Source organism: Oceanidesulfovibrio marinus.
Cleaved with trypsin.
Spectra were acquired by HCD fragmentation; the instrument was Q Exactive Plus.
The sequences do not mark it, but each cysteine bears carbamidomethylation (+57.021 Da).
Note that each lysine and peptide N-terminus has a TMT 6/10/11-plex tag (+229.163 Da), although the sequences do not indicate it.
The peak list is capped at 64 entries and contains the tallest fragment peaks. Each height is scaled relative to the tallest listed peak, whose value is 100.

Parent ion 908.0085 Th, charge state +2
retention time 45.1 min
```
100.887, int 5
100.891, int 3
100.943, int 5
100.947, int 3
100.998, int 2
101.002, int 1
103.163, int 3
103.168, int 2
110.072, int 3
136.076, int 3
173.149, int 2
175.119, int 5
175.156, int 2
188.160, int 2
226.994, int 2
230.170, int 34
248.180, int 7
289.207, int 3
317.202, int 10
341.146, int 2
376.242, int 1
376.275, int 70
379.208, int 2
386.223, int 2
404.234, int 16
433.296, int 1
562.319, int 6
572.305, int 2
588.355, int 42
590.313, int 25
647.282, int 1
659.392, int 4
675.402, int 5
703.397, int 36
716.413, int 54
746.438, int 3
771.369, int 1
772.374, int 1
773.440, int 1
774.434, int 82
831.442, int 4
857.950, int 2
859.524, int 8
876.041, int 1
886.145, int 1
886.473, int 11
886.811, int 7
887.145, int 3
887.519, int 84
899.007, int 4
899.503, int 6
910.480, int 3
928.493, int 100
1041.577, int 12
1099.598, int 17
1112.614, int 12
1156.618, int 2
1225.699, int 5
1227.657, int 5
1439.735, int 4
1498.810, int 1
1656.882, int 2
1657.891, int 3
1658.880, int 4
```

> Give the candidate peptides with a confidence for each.
1. SSWLAIPDGAPDK (confidence 99%)

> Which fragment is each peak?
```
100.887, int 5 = ?
100.891, int 3 = ?
100.943, int 5 = ?
100.947, int 3 = ?
100.998, int 2 = ?
101.002, int 1 = ?
103.163, int 3 = ?
103.168, int 2 = ?
110.072, int 3 = ?
136.076, int 3 = ?
173.149, int 2 = ?
175.119, int 5 = ?
175.156, int 2 = ?
188.160, int 2 = ?
226.994, int 2 = ?
230.170, int 34 = whole tag
248.180, int 7 = ?
289.207, int 3 = a1
317.202, int 10 = b1
341.146, int 2 = internal PDGA
376.242, int 1 = a2
376.275, int 70 = y1
379.208, int 2 = ?
386.223, int 2 = b2-18
404.234, int 16 = b2
433.296, int 1 = ?
562.319, int 6 = a3
572.305, int 2 = b3-18
588.355, int 42 = y3
590.313, int 25 = b3
647.282, int 1 = ?
659.392, int 4 = y4
675.402, int 5 = a4
703.397, int 36 = b4
716.413, int 54 = y5
746.438, int 3 = a5
771.369, int 1 = ?
772.374, int 1 = ?
773.440, int 1 = ?
774.434, int 82 = b5
831.442, int 4 = y6
857.950, int 2 = ?
859.524, int 8 = a6
876.041, int 1 = ?
886.145, int 1 = ?
886.473, int 11 = ?
886.811, int 7 = ?
887.145, int 3 = ?
887.519, int 84 = b6
899.007, int 4 = p-18^2
899.503, int 6 = p-18^2 isotope
910.480, int 3 = y7-18
928.493, int 100 = y7
1041.577, int 12 = y8
1099.598, int 17 = b8
1112.614, int 12 = y9
1156.618, int 2 = b9
1225.699, int 5 = y10
1227.657, int 5 = b10
1439.735, int 4 = b12
1498.810, int 1 = y12
1656.882, int 2 = ?
1657.891, int 3 = ?
1658.880, int 4 = ?
```

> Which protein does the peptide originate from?
DUF3089 domain-containing protein (E8L03_02655, A0ABX6NBB9), residues 107 to 119; the same sequence is also encoded elsewhere (other genes: 1).

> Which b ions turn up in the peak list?
b1, b2, b3, b4, b5, b6, b8, b9, b10 and b12.